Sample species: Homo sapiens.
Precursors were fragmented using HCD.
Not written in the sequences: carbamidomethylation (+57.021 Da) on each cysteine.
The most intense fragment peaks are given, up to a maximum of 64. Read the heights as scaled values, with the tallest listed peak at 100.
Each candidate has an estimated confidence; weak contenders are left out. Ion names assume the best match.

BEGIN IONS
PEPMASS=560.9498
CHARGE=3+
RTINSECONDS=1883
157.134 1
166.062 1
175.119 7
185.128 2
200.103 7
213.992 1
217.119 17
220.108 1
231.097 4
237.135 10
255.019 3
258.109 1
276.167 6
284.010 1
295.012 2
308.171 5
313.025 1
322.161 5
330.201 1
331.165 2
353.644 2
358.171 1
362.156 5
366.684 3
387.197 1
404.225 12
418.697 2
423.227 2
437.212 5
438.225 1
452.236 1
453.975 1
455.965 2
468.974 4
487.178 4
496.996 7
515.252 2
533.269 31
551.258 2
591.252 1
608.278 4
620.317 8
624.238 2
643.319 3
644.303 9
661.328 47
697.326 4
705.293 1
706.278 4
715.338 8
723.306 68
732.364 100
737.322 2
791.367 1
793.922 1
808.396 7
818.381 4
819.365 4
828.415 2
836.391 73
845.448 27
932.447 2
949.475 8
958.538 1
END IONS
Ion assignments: 175.119: y1 | 276.167: y2 | 404.225: y3 | 533.269: y4 | 661.328: y5 | 331.165: y5++ | 732.364: y6 | 366.684: y6++ | 845.448: y7 | 423.227: y7++ | 958.538: y8 | 237.135: b2 | 308.171: b3 | 437.212: b4 | 551.258: b5 | 608.278: b6 | 723.306: b7 | 362.156: b7++ | 836.391: b8 | 418.697: b8++ | 949.475: b9 | 387.197: y3-NH3 | 515.252: y4-H2O | 643.319: y5-H2O | 644.303: y5-NH3 | 322.161: y5-H2O++ | 715.338: y6-NH3 | 358.171: y6-NH3++ | 828.415: y7-NH3 | 591.252: b6-NH3 | 705.293: b7-H2O | 706.278: b7-NH3 | 353.644: b7-NH3++ | 818.381: b8-H2O | 819.365: b8-NH3 | 932.447: b9-NH3 | 808.396: a8 | 157.134: int. IA-CO | 185.128: int. IA | 200.103: int. AQ | 258.109: int. QE
Proposed sequence: VHAENGDIIAQEQTR
P(correct): 99%
Other candidates: nothing close
Formula: C69H113N23O26; Monoisotopic mass: 1679.8227 Da; Bonds covered: 13 of 14; From protein: Dihydropyrimidinase-related protein 3 (DPYSL3, Q14195); Protein positions: 197-211; Measured neutral mass: 1679.828 Da; Order not fixed by the main ion series: V1-H2